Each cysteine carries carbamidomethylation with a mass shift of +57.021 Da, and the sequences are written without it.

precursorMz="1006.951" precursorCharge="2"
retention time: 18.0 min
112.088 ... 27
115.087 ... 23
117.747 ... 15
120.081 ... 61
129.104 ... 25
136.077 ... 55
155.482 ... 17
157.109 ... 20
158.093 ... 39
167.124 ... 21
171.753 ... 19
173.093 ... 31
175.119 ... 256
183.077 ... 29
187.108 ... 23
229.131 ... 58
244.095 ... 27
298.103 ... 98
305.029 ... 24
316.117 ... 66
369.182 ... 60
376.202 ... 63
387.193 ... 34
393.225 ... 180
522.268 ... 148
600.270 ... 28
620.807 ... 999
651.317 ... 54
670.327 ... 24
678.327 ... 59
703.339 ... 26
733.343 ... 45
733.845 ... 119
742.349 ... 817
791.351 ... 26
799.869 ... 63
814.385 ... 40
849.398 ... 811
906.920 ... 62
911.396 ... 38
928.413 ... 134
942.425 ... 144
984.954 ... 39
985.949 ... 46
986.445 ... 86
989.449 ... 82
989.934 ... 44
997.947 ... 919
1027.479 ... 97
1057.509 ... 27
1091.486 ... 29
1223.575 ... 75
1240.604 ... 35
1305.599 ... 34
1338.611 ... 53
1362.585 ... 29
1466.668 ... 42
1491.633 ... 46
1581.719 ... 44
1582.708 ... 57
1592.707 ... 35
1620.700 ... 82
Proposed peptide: EADVDQDGRVNYEEFAR
Probability correct: 99%
Formula: C84H125N25O33; Explained intensity: 88%; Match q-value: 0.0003; Observed mass: 2011.887 Da
Marked peaks: imm. R-NH3 = 112.09, imm. F = 120.08, imm. Y = 136.08, y1-H2O = 157.11, y1-NH3 = 158.09, a2 = 173.09, y1 = 175.12, b2-H2O = 183.08, y2-NH3 = 229.13, int DQ = 244.10, b3-H2O = 298.10, b3 = 316.12, y3-NH3 = 376.20, y3 = 393.23, y4 = 522.27, b11(2+) = 600.27, y10(2+) = 620.81, y5 = 651.32, y11(2+) = 678.33, y12-H2O(2+) = 733.34, y12-NH3(2+) = 733.85, y12(2+) = 742.35, y13-NH3(2+) = 791.35, y13(2+) = 799.87, y6 = 814.39, y14(2+) = 849.40, y15(2+) = 906.92, y7-NH3 = 911.40, y7 = 928.41, y16(2+) = 942.43, precursor-H2O(2+) = 997.95, y8 = 1027.48, y10-NH3 = 1223.58, y10 = 1240.60, y11-NH3 = 1338.61, b12 = 1362.59, y12-NH3 = 1466.67, b13 = 1491.63, y13-NH3 = 1581.72, b14 = 1620.70

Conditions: Protein digestion was performed with trypsin. Tandem mass spectra were obtained on Q Exactive.